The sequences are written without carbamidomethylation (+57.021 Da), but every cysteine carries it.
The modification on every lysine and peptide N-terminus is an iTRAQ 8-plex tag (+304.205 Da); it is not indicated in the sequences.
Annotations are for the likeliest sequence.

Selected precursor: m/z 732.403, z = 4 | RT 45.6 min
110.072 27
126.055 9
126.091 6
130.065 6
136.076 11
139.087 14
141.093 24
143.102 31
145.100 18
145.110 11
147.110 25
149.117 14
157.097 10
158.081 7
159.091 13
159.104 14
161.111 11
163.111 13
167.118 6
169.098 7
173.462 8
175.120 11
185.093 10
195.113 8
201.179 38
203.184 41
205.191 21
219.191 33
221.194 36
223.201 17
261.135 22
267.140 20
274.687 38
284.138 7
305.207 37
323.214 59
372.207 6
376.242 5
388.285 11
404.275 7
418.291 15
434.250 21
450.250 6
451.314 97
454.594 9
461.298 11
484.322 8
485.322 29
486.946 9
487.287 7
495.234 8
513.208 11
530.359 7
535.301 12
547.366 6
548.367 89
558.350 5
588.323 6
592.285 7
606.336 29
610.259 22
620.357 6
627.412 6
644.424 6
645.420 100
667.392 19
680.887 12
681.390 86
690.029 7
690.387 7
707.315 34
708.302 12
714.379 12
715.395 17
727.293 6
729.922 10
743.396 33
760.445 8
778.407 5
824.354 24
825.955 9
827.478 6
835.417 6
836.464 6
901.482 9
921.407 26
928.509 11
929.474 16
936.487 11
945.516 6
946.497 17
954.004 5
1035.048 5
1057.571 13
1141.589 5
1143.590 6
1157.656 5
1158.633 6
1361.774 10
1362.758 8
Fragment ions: {"y1": 451.314, "y2": 548.367, "y2++": 274.687, "y3": 645.420, "y3++": 323.214, "y4": 760.445, "b1": 434.250, "b2": 535.301, "b3": 606.336, "b4": 743.396, "b5": 929.474, "b6": 1361.774, "b6++": 681.390, "b6+++": 454.594, "b7++": 729.922, "b7+++": 486.946, "b12+++": 690.029, "b14++": 1141.589, "y2-H2O": 530.359, "y3-H2O": 627.412, "b3-H2O": 588.323, "a4": 715.395, "a5": 901.482, "internal PP-CO": 167.118, "internal PP": 195.113, "internal PW": 284.138, "internal PPWN": 495.234, "internal PWND": 513.208, "internal PPPWN": 592.285, "internal PPWND": 610.259, "internal PPPWND": 707.315, "internal AHWK": 827.478, "imm H": 110.072, "imm W": 159.091}
Call: ETAHWKPPPWNDVDPPK
Probability correct: 99%
Modified residues: only the fixed ones
Molecular formula: C115[13C]21H204N33[15N]3O35
Calculated mass: 2925.5905 Da
Intensity explained: 48%
Backbone bonds with an ion: 12 of 16
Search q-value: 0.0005
Stretches of unproven order: P8-D12

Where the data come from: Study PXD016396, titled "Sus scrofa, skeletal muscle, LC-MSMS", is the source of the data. The sample was taken from Sus scrofa domesticus. Weaned piglets were fed a control diet (1.31% lysine), a lysine-deficient diet (0.83%), or a lysine-deficient diet followed by rescue with the control level, to test whether satellite cells and the mTORC1 pathway mediate lysine-driven muscle growth. Longissimus dorsi muscle from day 28 was analysed by 8-plex iTRAQ proteomics, with the three diet groups multiplexed in each run. Proteolytic enzyme: trypsin. Fragmentation was carried out by HCD, with Orbitrap Fusion as the instrument.